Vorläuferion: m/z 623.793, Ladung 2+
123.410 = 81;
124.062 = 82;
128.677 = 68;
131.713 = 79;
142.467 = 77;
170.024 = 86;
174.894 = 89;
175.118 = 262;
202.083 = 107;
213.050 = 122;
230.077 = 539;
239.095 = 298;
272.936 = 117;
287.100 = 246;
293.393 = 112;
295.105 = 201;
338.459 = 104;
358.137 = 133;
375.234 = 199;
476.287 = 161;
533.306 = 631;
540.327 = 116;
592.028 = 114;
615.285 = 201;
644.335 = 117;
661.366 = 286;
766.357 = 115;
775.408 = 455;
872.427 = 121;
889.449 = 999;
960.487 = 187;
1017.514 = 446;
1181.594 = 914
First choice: NDGANNQGTSIR
Reliability: 99%
Alternative assignments: none close
Modifications: none | Formula: C47H79N19O21 | Calculated mass: 1245.5698 Da | Cleavages seen: 9 of 11 | Protein: Ras-related protein Rab5 (Rab5, Q9V3I2) | Residues whose order the peaks leave open: N1-D2, S10-I11
Peak assignments: 889.449 -> y8; 533.306 -> y5; 230.077 -> b2; 775.408 -> y7; 1017.514 -> y10; 661.366 -> y6; 175.118 -> y1; 287.100 -> b3; 615.285 -> p-NH3++; 375.234 -> y3; 960.487 -> y9; 476.287 -> y4; 358.137 -> b4; 213.050 -> b2-NH3; 872.427 -> y8-NH3; 644.335 -> y6-NH3; 202.083 -> a2

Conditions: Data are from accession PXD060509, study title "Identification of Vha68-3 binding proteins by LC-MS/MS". Species: Drosophila melanogaster. The sample: strain: S2 cell line; material: cells; extract: anti-HA immunoprecipitate, in-gel digest. The peptides result from digestion with trypsin. MS/MS acquired on Orbitrap Fusion Lumos. These are deconvoluted peaks, so an ion of higher charge, the precursor included, can appear at its 1+ m/z.